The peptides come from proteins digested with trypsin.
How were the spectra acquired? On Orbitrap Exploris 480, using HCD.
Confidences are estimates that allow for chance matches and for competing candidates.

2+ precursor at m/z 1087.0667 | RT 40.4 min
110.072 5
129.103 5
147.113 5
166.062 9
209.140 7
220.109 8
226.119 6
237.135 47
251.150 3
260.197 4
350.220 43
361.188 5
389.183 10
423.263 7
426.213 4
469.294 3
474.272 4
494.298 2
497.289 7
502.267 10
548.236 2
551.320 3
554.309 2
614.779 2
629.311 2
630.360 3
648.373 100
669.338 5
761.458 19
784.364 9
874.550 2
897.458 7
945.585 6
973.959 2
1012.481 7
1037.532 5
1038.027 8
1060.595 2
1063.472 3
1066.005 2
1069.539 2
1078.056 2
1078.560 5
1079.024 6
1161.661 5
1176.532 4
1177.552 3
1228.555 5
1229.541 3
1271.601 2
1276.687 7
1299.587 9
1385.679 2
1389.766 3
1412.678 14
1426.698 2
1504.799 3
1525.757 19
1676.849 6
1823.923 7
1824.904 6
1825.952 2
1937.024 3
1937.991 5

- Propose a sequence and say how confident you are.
  VHLFGDDIDTDAIIPGAYLK
Confidence: 99%

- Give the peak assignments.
  - y(6), 648.373
- b(2), 237.135
- b(3), 350.220
- b(14), 1525.757
- y(7), 761.458
- b(13), 1412.678
- internal PGAY, 389.183
- internal PGAYL, 502.267
- b(7), 784.364
- b(12), 1299.587
- y(19)++ M+1, 1038.027
- y(12), 1276.687
- a(2), 209.140
- y(3), 423.263
- b(8), 897.458
- b(9), 1012.481
- y(17), 1823.923
- b(4), 497.289
- internal PGA, 226.119
- y(9), 945.585
- y(16), 1676.849
- b(11), 1228.555
- b(6), 669.338
- y(1), 147.113
- y(1)-H2O, 129.103
- immonium H, 110.072
- y(11), 1161.661
- y(19)++, 1037.532
- parent-NH3++, 1078.560
- y(2), 260.197
- internal HL, 251.150
- a(4), 469.294
- y(5), 551.320
- y(13), 1389.766
- y(14), 1504.799
- a(12), 1271.601
- b(5), 554.309
- y(4), 494.298
- y(8), 874.550
- y(10), 1060.595
- parent-H2O++, 1078.056
- b(11)++, 614.779

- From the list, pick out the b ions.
  b2, b3, b4, b5, b6, b7, b8, b9, b11, b12, b13 and b14.